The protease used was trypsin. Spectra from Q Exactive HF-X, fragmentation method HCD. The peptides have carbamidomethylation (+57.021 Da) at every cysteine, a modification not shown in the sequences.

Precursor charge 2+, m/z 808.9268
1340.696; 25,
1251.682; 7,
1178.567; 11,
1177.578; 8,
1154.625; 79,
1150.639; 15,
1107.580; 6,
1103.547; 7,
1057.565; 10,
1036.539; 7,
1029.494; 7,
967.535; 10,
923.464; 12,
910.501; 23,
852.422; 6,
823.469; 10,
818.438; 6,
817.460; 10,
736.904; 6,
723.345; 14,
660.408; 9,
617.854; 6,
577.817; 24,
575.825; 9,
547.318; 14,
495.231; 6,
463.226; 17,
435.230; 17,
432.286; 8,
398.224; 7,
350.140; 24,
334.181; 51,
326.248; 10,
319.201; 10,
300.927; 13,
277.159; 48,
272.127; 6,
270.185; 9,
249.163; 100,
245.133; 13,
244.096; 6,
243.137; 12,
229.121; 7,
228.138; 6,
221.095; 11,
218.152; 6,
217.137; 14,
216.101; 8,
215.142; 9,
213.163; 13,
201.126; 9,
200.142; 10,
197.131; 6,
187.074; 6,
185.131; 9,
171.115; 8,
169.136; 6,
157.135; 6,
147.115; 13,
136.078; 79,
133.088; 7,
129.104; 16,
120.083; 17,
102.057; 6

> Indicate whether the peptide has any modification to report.
No, none to report.

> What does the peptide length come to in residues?
14 residues in total.

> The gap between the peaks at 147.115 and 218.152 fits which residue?
Taking the difference yields 71.037, in agreement with alanine (A), residue mass 71.037.

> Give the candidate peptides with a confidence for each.
IYGEPFSYIDITAK
Assignment confidence: high, 99%

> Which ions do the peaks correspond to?
147.12 y1, 218.15 y2, 319.20 y3, 432.29 y4, 547.32 y5, 660.41 y6, 823.47 y7, 910.50 y8, 1057.57 y9, 1154.63 y10, 577.82 y10++, 1340.70 y12, 277.16 b2, 334.18 b3, 463.23 b4, 129.10 y1-H2O, 200.14 y2-H2O, 201.13 y2-NH3, 249.16 a2, 435.23 a4, 187.07 internal GE, 197.13 internal IT-H2O, 215.14 internal IT, 217.14 internal PF-CO, 221.10 internal YG, 229.12 internal ID, 245.13 internal PF, 350.14 internal YGE, 495.23 internal PFSY, 723.35 internal PFSYID, 102.06 Imm-E, 120.08 Imm-F, 136.08 Imm-Y

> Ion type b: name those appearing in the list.
b2, b3 and b4.

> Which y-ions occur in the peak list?
y1, y2, y3, y4, y5, y6, y7, y8, y9, y10 and y12.